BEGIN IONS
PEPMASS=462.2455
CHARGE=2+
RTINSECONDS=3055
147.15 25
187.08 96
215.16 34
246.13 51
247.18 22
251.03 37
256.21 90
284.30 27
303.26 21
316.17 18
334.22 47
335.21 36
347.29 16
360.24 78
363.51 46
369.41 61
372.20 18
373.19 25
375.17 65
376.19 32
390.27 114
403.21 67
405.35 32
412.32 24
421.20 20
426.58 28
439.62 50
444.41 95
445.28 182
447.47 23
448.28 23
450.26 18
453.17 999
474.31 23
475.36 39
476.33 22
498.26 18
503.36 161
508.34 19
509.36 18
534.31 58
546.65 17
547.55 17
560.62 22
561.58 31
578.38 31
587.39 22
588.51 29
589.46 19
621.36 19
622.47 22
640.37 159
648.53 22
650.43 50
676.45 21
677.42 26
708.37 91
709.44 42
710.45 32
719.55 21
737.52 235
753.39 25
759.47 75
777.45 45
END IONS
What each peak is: 147.15: y1, 303.26: y3, 390.27: y4, 503.36: y5, 650.43: y6, 737.52: y7, 187.08: b2, 421.20: b4, 534.31: b5, 621.36: b6, 777.45: b8, 256.21: b3-H2O, 403.21: b4-H2O, 759.47: b8-H2O, 453.17: p-H2O^2+
Potential peptides:
  ADSFISGVK (99%)
Elemental formula: C41H66N10O14
Error: +0.5 ppm
Intensity explained: 53%
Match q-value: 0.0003
Measured neutral mass: 922.476 Da

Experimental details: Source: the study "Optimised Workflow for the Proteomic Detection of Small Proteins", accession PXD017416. Species of origin: Bacillus subtilis subsp. subtilis str. 168. Digest: trypsin. Frag. method: CID. Fragment masses are of low resolution, good to about 0.5 m/z.